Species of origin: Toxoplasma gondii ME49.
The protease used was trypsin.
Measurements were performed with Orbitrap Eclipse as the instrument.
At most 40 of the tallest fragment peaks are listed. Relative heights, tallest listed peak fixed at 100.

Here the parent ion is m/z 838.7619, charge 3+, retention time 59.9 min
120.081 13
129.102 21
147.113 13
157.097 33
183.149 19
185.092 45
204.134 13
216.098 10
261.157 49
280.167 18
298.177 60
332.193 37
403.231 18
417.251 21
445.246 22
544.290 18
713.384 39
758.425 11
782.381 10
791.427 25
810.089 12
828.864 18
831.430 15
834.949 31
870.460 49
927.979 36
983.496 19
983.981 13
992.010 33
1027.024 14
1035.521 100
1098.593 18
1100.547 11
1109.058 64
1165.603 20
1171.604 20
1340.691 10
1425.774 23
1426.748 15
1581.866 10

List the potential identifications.
SPLFSQDASGVGGGRPSGVGGQLAAGGK
P(correct): 0.99
Next best: none

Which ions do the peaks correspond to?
{"y24++": 1035.521, "y25++": 1109.058, "b3": 298.177, "y21++": 870.460, "y3": 261.157, "b2": 185.092, "y17++": 713.384, "y4": 332.193, "y22++": 927.979, "y23++": 992.010, "a2": 157.097, "y20++": 834.949, "y19++": 791.427, "y17": 1425.774, "b4": 445.246, "y1-H2O": 129.102, "a4": 417.251, "y26++": 1165.603, "y23-NH3++": 983.496, "y13": 1098.593, "y5": 403.231, "b3-H2O": 280.167, "y24-NH3++": 1027.024, "y2": 204.134, "imm(F)": 120.081, "y1": 147.113, "y25-NH3++": 1100.547, "y9": 758.425, "y19": 1581.866, "SQ internal": 216.098}

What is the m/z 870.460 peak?
Peak at m/z 870.460, assigned y21++: the last 21 residues (ASGVGGGRPSGVGGQLAAGGK), charge 2+.

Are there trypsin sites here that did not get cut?
There are none.

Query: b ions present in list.
b2, b3 and b4.

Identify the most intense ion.
You are looking at y24++ at m/z 1035.521, which corresponds to the last 24 residues (SQDASGVGGGRPSGVGGQLAAGGK), charge 2+.